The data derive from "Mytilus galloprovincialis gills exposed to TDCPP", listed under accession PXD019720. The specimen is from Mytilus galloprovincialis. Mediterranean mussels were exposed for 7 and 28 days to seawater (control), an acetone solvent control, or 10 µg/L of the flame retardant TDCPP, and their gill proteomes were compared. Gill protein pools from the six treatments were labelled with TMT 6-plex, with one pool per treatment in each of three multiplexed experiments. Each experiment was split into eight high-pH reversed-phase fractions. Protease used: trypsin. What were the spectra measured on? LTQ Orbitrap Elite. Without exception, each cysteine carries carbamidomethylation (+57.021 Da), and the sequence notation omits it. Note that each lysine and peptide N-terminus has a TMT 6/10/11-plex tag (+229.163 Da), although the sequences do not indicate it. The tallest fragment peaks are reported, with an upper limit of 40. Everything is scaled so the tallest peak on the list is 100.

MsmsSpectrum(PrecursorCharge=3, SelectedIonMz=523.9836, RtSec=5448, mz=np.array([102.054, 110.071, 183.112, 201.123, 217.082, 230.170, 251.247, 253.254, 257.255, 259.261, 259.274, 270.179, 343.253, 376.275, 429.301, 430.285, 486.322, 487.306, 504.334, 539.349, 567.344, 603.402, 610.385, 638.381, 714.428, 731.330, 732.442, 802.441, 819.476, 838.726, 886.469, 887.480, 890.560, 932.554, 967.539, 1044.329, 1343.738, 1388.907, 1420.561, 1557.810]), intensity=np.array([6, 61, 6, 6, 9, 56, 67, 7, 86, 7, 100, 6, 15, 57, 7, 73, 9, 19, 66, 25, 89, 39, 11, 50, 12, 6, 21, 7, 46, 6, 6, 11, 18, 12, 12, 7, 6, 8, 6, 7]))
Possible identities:
#1 LSHALSEVQK (0.99)
Modifications: only the fixed ones
Precursor error: -0.1 ppm
Explained intensity: 66%
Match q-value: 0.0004
Measured neutral mass: 1568.929 Da
Fragment ions: 102.05 -> imm(E) | 110.07 -> imm(H) | 183.11 -> internal LS-H2O | 201.12 -> internal LS | 217.08 -> internal SE | 230.17 -> intact tag | 343.25 -> b1 | 376.28 -> y1 | 430.29 -> b2 | 486.32 -> y2-H2O | 487.31 -> y2-NH3 | 504.33 -> y2 | 539.35 -> a3 | 567.34 -> b3 | 603.40 -> y3 | 610.39 -> a4 | 638.38 -> b4 | 714.43 -> y4-H2O | 732.44 -> y4 | 802.44 -> y5-NH3 | 819.48 -> y5 | 932.55 -> y6 | 967.54 -> b7